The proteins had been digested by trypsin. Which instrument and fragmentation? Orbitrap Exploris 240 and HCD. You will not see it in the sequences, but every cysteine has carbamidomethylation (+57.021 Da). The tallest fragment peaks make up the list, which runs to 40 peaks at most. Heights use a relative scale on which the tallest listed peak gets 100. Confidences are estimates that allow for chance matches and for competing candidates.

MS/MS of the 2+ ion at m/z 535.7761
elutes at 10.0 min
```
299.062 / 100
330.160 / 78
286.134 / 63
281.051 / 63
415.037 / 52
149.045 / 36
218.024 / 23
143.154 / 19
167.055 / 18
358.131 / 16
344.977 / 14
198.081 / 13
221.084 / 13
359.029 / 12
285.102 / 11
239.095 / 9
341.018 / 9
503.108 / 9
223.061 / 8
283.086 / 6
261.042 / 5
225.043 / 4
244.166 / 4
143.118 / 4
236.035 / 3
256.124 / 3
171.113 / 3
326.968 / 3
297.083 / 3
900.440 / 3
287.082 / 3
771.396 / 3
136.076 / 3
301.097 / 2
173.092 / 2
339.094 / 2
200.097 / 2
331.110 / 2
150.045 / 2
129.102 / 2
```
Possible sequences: {"VAEAINNDPK": "90%"}
Mods: none
Molecular formula: C45H75N13O17
Theoretical neutral mass: 1069.5404 Da
Error: -2.6 ppm
Intensity explained: 3%
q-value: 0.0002
Measured neutral mass: 1069.538 Da
Ions assigned: 244.166 (y2+); 771.396 (y7+); 900.440 (y8+); 171.113 (b2+); 129.102 (y1-H2O+); 143.118 (a2+)